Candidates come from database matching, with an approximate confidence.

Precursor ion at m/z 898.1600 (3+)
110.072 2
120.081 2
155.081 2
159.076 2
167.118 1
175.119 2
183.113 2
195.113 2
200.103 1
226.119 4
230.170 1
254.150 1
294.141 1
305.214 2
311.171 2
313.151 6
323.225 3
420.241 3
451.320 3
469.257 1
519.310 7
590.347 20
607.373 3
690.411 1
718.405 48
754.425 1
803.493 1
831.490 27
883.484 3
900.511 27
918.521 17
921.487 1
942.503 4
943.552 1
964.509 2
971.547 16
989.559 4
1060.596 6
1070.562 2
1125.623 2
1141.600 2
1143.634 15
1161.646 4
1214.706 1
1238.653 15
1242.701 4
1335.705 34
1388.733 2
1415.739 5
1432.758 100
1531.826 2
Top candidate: (+304.21)-DVAQLSAATVPPPAQSTTAIFFR - 99%
Modifications: a TMTpro tag on the N-terminus
Chemical formula: C116[13C]7H195N29[15N]2O36
Calculated mass: 2691.4557 Da
Mass error: +0.9 ppm
Intensity explained: 90%
Backbone bonds with an ion: 18 of 22
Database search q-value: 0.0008
From protein: Hemopexin (HPX, A0A9F5J9N0)
Taxon: Python bivittatus
Observed mass: 2691.458 Da
Ion assignments:
y13 1432.758
b4 718.405
y12 1335.705
b5 831.490
b6-H2O 900.511
b3 590.347
b6 918.521
b7-H2O 971.547
y11 1238.653
b9-H2O 1143.634
b2 519.310
b8 1060.596
y13-NH3 1415.739
b10-H2O 1242.701
b9 1161.646
b7 989.559
y8 942.503
b1 420.241
SA internal 159.076
y9 1070.562
y10 1141.600
y1 175.119
tag ion 305.214
PP internal 195.113
Imm-F 120.081
y14 1531.826
y3 469.257
y6 754.425
AQ internal 200.103
a4 690.411
a5 803.493
PP-CO internal 167.118

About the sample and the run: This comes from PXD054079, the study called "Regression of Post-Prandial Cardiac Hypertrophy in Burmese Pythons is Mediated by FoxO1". The specimen is from Python bivittatus. The enzyme used for digestion was trypsin. Instrument = Q Exactive HF-X. Multiply charged fragments may be listed at their singly charged m/z, since the data were charge-deconvoluted.